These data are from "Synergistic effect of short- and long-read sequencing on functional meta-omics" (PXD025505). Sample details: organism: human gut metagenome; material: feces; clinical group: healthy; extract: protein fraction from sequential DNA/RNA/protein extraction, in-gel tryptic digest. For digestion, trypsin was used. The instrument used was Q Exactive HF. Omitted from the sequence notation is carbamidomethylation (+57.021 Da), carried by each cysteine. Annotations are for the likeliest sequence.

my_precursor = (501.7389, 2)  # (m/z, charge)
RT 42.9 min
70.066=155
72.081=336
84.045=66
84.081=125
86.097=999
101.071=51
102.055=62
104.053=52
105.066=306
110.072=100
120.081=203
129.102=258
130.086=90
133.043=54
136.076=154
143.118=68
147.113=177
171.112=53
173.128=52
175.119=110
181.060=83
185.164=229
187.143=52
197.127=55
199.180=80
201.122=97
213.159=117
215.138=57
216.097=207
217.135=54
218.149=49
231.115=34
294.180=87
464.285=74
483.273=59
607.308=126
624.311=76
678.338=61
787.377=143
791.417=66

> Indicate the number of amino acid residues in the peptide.
The peptide has 8 residues.

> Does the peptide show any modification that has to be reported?
Negative.

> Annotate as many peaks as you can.
imm(Q-NH3) 84.045, imm(K-NH3) 84.081, imm(L/I) 86.097, imm(Q) 101.071, imm(F) 120.081, y1-H2O 129.102, y1-NH3 130.086, imm(C(cam)) 133.043, imm(Y) 136.076, int(GL-CO) 143.118, y1 147.113, int(GL) 171.112, b2 216.097, y2 294.180, y4 464.285, y5 624.311, y6 787.377

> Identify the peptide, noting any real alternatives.
SQYCGLFK 99%